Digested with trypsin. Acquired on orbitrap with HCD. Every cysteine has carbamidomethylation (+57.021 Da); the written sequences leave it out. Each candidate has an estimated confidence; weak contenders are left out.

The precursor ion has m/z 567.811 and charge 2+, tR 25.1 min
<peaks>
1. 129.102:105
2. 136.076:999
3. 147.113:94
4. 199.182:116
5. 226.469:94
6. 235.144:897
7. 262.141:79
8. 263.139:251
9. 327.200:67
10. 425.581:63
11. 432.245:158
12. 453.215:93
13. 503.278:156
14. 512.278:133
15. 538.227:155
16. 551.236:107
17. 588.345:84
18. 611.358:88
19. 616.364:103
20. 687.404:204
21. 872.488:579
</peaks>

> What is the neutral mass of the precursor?
Neutral mass: 1133.607 Da; formula: (m/z − 1.00728) × 2.

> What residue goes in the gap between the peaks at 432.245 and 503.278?
The step is 71.033; alanine (A) has residue mass 71.037 and matches it.

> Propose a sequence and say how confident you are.
YVGQAIAAVDK (99%)

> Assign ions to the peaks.
* 129.10 = y1-H2O
* 136.08 = imm Y
* 147.11 = y1
* 235.14 = a2
* 262.14 = y2
* 263.14 = b2
* 327.20 = int(AIAA)
* 432.25 = y4
* 503.28 = y5
* 616.36 = y6
* 687.40 = y7
* 872.49 = y9

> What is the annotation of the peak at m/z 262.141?
The peak at m/z 262.141 is y2: the last 2 residues (DK), charge 1+.

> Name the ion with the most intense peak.
The ion imm Y accounts for m/z 136.076: the immonium ion of tyrosine.

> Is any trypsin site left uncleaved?
No.

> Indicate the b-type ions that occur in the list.
b2.